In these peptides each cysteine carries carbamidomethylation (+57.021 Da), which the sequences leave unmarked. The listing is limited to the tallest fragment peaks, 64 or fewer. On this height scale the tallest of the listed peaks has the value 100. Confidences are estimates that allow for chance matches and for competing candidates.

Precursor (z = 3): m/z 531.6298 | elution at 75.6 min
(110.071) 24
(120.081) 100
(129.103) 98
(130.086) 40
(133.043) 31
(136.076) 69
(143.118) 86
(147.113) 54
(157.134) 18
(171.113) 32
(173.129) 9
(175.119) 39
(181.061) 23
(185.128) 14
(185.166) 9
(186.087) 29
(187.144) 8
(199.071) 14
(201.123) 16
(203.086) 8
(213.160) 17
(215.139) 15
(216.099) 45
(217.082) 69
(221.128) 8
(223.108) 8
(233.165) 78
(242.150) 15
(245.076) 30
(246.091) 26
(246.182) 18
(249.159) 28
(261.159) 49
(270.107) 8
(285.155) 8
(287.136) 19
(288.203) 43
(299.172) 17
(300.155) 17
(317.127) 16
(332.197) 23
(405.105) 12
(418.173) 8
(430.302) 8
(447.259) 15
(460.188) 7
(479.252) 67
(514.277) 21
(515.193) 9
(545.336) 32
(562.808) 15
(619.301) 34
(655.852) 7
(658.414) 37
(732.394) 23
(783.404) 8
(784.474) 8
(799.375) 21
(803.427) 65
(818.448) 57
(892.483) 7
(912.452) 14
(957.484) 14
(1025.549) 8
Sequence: GILGQVLIDGHTQNK (high)
Modifications: none | Formula: C69H117N21O22 | Calculated mass: 1591.8682 Da | Mass error: -0.4 ppm | Intensity explained: 25% | Cleavages seen: 7 of 14 | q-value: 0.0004 | Protein: Beta-galactosidase (NEMVEDRAFT_v1g169627, A7SEC4) | Residues: 441-455 | Protein's organism: Nematostella vectensis | Observed mass: 1591.868 Da | Order taken from the database: G1-I2, L3-Q5, D9-Q13
Fragment matches: y1 = 147.11, y2 = 261.16, y7 = 799.38, y8 = 912.45, y9 = 1025.55, y10^2+ = 562.81, b2 = 171.11, y1-H2O = 129.10, y1-NH3 = 130.09, a2 = 143.12, H immonium = 110.07

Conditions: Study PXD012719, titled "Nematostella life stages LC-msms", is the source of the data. Species: Nematostella vectensis. The protein sample was treated with trypsin for digestion. Fragmentation was carried out by HCD, with Q Exactive as the instrument.